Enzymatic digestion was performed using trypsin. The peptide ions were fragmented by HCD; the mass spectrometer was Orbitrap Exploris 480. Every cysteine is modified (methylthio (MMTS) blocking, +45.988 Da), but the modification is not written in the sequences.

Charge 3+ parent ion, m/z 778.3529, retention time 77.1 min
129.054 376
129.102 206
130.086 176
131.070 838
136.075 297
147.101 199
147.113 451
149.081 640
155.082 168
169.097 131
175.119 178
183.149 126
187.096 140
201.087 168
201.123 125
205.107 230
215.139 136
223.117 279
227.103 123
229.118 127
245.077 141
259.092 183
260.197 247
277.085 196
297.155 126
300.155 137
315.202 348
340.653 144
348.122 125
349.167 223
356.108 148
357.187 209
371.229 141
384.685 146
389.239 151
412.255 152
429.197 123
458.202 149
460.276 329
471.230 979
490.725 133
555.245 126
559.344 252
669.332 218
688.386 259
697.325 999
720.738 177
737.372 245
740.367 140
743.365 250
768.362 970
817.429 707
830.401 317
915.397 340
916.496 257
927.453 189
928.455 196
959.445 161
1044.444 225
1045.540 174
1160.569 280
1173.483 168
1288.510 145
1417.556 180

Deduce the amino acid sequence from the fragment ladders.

Precursor m/z = 778.3529, charge = 3+, neutral mass = 2332.037 Da.

We read the y series from the C-terminus, starting from water plus a proton (19.018):
y1 147.113: +128.095 = K
y2 260.197: +113.084 = L/I
y3 389.239: +129.042 = E
y4 460.276: +71.037 = A
y5 559.344: +99.068 = V
y6 688.386: +129.042 = E
y7 817.429: +129.043 = E
y8 916.496: +99.067 = V
y9 1045.540: +129.044 = E
y10 1160.569: +115.029 = D
End of the y ladder to MH+: 1172.48 = residues not identified by this step

b series, read from the N-terminus, starting from a proton (1.007):
b? 357.187: +356.180 = residues not identified by this step
b? 471.230: +114.043 = N
b? 697.325: +226.095 = a mass that would fit E + P
b? 768.362: +71.037 = A
b? 915.397: +147.035 = M(+15.99)
b? 1044.444: +129.047 = E
b? 1173.483: +129.039 = E
b? 1288.510: +115.027 = D
b? 1417.556: +129.046 = E

These steps get as far as [356.180 Da]N[226.095 Da]AM[Oxidation]EEDEVEEVAELK, leaving the gaps open. L is written for L/I.

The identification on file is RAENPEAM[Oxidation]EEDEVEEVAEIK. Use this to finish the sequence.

The gap of 356.180 is RAE, calculated 356.181.
The gap of 226.095 is PE, calculated 226.095.
Calculated mass 2332.038 Da; observed 2332.037 Da.

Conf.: 99%
Identified fragments: 147.113 -> y1; 260.197 -> y2; 389.239 -> y3; 460.276 -> y4; 559.344 -> y5; 688.386 -> y6; 817.429 -> y7; 916.496 -> y8; 1045.540 -> y9; 1160.569 -> y10; 357.187 -> b3; 471.230 -> b4; 697.325 -> b6; 349.167 -> b6^2; 768.362 -> b7; 384.685 -> b7^2; 915.397 -> b8; 458.202 -> b8^2; 1044.444 -> b9; 1173.483 -> b10; 1288.510 -> b11; 1417.556 -> b12; 129.102 -> y1-H2O; 130.086 -> y1-NH3; 371.229 -> y3-H2O; 340.653 -> b6-NH3^2; 669.332 -> a6; 740.367 -> a7; 201.087 -> int(AE); 201.123 -> int(EV-CO); 227.103 -> int(PE); 229.118 -> int(EV); 245.077 -> int(ED); 259.092 -> int(EE); 277.085 -> int(M[Oxidation]E); 300.155 -> int(EVA); 348.122 -> int(EAM[Oxidation]); 429.197 -> int(EEVA)